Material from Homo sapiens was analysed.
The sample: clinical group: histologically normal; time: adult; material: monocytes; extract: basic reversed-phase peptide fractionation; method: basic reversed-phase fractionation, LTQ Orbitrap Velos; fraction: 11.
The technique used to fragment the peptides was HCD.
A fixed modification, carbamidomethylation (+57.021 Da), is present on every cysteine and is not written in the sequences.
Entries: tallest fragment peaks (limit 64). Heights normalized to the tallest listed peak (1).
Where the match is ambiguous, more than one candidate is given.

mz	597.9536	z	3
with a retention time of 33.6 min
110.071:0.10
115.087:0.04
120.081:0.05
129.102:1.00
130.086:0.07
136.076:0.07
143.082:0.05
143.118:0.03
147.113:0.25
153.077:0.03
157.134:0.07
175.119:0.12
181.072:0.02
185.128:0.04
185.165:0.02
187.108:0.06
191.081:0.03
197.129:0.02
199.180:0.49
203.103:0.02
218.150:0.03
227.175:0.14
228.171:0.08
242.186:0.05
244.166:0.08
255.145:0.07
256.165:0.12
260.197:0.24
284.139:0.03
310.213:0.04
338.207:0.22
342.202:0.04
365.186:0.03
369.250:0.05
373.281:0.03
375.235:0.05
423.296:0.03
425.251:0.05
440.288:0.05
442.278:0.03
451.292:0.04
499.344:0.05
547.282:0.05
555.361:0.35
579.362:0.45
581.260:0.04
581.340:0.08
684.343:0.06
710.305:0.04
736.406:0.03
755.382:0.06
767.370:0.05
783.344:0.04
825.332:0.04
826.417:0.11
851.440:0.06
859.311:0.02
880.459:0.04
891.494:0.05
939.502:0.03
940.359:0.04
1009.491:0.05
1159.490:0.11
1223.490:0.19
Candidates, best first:
  LLDVKPWDDETDM[Oxidation]AK - 99%
Mass error: -0.4 ppm; Share of listed intensity explained: 42%; Source protein: Elongation factor 1-beta (EEF1B2, P24534); Location: 143-157; Species: Homo sapiens; Measured neutral mass: 1790.839 Da; Order taken from the database: V4-K5, P6-W7, T11-D12
What each peak is: y1+ = 147.113, y2+ = 218.150, y3+ = 365.186, y5+ = 581.260, y6+ = 710.305, y7+ = 825.332, y8+ = 940.359, y10+ = 1223.490, y13++ = 783.344, b2+ = 227.175, b3+ = 342.202, y1-H2O+ = 129.102, y1-NH3+ = 130.086, y10-CH4SO+ = 1159.490, a2+ = 199.180